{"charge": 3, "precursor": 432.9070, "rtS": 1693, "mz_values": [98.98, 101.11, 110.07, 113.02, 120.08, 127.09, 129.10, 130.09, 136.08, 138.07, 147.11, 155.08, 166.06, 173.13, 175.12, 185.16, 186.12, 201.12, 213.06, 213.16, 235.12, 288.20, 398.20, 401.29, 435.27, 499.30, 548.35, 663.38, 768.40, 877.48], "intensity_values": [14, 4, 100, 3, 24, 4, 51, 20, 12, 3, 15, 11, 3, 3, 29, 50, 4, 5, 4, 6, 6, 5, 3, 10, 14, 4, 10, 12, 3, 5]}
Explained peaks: imm H at 110.07; y1 at 175.12; imm F at 120.08; y3 at 435.27; y5 at 663.38; int PG at 155.08; y4 at 548.35; b2 at 235.12; y2 at 288.20; y7 at 877.48; imm K at 101.11; int PG-CO at 127.09; int GK at 186.12; int PGKD at 398.20
Peptide: HPGKDVDIFLR - 99%
Molecular formula: C59H93N17O16 | Theoretical neutral mass: 1295.6986 Da | Precursor error: +0.4 ppm | Share of listed intensity explained: 53% | Backbone bonds with an ion: 7 of 10 | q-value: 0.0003 | Neutral mass: 1295.699 Da

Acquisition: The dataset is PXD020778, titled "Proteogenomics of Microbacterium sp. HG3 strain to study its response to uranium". The sample under study is from Microbacterium sp. Experimental condition: strain: HG3. Protein digestion was performed with trypsin. Mass spectrometer: Q Exactive HF.